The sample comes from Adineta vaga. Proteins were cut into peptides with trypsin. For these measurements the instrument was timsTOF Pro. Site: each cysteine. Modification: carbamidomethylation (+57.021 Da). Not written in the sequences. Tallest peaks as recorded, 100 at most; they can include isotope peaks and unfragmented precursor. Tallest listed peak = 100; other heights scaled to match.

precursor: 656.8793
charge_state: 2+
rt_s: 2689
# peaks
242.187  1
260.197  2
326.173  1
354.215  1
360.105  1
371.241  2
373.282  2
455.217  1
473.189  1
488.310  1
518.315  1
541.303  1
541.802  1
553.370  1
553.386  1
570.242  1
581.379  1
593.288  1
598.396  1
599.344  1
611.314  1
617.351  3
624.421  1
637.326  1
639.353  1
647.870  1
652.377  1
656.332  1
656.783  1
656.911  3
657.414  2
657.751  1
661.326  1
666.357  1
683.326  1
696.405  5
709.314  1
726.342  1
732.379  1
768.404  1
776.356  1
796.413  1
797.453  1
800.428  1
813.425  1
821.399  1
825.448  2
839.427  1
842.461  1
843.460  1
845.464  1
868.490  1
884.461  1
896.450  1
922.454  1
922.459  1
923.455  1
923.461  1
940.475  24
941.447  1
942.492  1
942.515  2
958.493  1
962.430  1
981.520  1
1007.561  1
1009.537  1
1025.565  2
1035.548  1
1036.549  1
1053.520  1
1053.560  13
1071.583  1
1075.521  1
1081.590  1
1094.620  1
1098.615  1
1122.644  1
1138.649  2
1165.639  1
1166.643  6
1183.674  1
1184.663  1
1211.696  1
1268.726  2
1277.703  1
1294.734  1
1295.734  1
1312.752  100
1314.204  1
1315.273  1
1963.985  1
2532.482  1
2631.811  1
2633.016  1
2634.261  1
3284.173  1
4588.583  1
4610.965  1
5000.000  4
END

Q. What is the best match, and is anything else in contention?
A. TLRPLDEDIIK
Assignment confidence: very high, 99%

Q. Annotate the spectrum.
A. parent (1312.752); b8 (940.475); b9 (1053.560); b10 (1166.643); b6 (696.405); y5 (617.351); y8 (942.515); a10 (1138.649); b7 (825.448); a9 (1025.565); y2 (260.197); b3 (371.241); y3 (373.282); int(PLDED) (570.242); y4 (488.310); b5 (581.379); parent-18^2 (647.870); int(PLDEDI) (683.326); y9-17 (1081.590); b3-17 (354.215); a7 (797.453); y9 (1098.615); y10 (1211.696); b9-18 (1035.548); y6 (732.379); y5-18 (599.344); a5 (553.386); int(PLDE) (455.217); b9-18 isotope (1036.549); b8-18 (922.459); y2-18 (242.187); int(DED) (360.105); y9-17^2 (541.303); int(PLD) (326.173); b8-18 isotope (923.461); y9-17^2 isotope (541.802); y7 (845.464); int(LDED) (473.189)